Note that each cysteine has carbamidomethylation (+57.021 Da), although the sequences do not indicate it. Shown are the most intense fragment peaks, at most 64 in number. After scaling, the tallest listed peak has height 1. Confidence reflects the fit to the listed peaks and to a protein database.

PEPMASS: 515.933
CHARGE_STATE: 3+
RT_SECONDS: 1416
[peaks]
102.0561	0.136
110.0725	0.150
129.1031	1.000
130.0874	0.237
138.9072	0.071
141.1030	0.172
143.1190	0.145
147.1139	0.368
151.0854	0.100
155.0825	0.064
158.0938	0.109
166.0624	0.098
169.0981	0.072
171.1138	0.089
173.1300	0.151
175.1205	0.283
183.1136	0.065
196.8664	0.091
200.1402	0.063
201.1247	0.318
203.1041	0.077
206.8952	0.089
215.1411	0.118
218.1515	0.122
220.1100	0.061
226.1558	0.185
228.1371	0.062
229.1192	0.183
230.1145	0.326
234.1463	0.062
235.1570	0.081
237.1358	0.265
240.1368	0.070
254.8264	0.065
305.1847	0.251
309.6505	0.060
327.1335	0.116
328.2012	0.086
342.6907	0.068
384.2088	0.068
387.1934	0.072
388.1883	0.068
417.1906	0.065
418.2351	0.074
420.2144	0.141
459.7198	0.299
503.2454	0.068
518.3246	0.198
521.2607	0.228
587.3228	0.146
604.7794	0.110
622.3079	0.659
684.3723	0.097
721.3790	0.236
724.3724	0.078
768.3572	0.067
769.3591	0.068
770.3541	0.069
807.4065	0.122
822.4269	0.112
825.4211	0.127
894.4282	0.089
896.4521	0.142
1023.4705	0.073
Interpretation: APKPNDTTVTTDSAK
Confidence in the match: secure, 99%
Modified residues: none | Elemental formula: C64H108N18O26 | Calculated monoisotopic mass: 1544.7682 Da | Backbone bonds with an ion: 9 of 14 | Protein's organism: Candida albicans | Residues whose order the peaks leave open: A1-P2, K3-T7
Fragment ions:
129.1031: y1-H2O
130.0874: y1-NH3
141.1030: a2
147.1139: y1
151.0854: b2-H2O
169.0981: b2
200.1402: y2-H2O
201.1247: y2-NH3
218.1515: y2
305.1847: y3
327.1335: int(PND)
420.2144: y4
503.2454: y5-H2O
521.2607: y5
622.3079: y6
721.3790: y7
724.3724: b7
807.4065: b8-H2O
822.4269: y8
825.4211: b8

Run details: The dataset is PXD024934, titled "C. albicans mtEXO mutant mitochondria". This sample is of Candida albicans origin. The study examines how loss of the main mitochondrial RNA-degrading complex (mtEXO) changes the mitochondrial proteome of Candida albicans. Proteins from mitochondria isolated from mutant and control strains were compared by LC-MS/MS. Proteolysis: trypsin. Acquisition details: instrument LTQ Orbitrap Elite, fragmentation HCD.